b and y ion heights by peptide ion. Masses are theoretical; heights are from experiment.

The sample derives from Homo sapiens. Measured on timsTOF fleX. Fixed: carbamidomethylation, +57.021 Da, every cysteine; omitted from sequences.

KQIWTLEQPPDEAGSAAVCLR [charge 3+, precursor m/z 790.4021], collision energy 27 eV
```text
370.245|25 [b3]
388.708|26 [y7^2+]
448.234|25 [y3]
514.282|36 [b8^2+]
547.302|15 [y4]
556.324|32 [b4]
562.809|24 [b9^2+]
618.339|43 [y5]
623.298|23 [y12^2+]
657.372|33 [b5]
668.848|43 [b11^2+]
671.825|100 [y13^2+]
689.376|35 [y6]
733.370|17 [b12^2+]
735.854|31 [y14^2+]
768.888|29 [b13^2+]
770.456|43 [b6]
776.408|18 [y7]
797.399|23 [b14^2+]
800.375|36 [y15^2+]
833.430|18 [y8]
840.915|26 [b15^2+]
856.917|28 [y16^2+]
876.434|30 [b16^2+]
899.499|22 [b7]
904.467|13 [y9]
907.441|32 [y17^2+]
911.952|8 [b17^2+]
961.486|27 [b18^2+]
1027.557|25 [b8]
1033.510|4 [y10]
1041.502|41 [b19^2+]
1148.536|5 [y11]
1245.589|8 [y12]
1342.642|20 [y13]
```

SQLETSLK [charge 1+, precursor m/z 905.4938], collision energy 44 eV
```text
329.182|82 [b3]
347.229|100 [y3]
448.277|62 [y4]
458.225|82 [b4]
577.319|20 [y5]
690.403|100 [y6]
759.388|29 [b7]
```

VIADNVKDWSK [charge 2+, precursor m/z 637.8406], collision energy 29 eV
```text
213.160|37 [b2]
234.145|100 [y2]
399.224|42 [b4]
420.224|79 [y3]
535.251|7 [y4]
612.335|32 [b6]
663.346|63 [y5]
740.430|37 [b7]
762.414|35 [y6]
855.457|42 [b8]
876.457|49 [y7]
991.484|44 [y8]
1041.536|90 [b9]
1062.521|52 [y9]
1128.568|12 [b10]
1175.605|44 [y10]
```

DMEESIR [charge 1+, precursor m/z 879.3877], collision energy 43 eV
```text
375.235|97 [y3]
504.278|100 [y4]
505.160|52 [b4]
592.192|30 [b5]
764.361|69 [y6]
```

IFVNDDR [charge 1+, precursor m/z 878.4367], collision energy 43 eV
```text
261.160|62 [b2]
405.173|41 [y3]
474.271|48 [b4]
589.298|31 [b5]
618.284|80 [y5]
765.353|100 [y6]
```

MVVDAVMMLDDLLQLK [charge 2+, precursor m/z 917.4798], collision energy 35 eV
```text
260.197|86 [y2]
388.255|100 [y3]
445.212|51 [b4]
501.340|45 [y4]
516.249|78 [b5]
614.424|45 [y5]
615.317|90 [b6]
729.451|71 [y6]
746.358|33 [b7]
844.477|29 [y7]
877.398|59 [b8]
957.562|20 [y8]
990.482|48 [b9]
1088.602|73 [y9]
1219.642|71 [y10]
1318.711|36 [y11]
1333.620|18 [b12]
1446.704|28 [b13]
1504.775|20 [y13]
1574.763|32 [b14]
```

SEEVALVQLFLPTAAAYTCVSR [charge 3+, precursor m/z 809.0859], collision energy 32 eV
```text
361.219|30 [y3]
393.184|100 [y6^2+]
445.193|48 [b4]
516.230|61 [b5]
521.250|56 [y4]
598.790|77 [y11^2+]
622.298|73 [y5]
629.314|70 [b6]
655.332|71 [y12^2+]
728.383|37 [b7]
785.361|61 [y6]
856.398|61 [y7]
927.435|87 [y8]
969.525|20 [b9]
1099.520|52 [y10]
1196.573|43 [y11]
1229.678|44 [b11]
1309.657|42 [y12]
```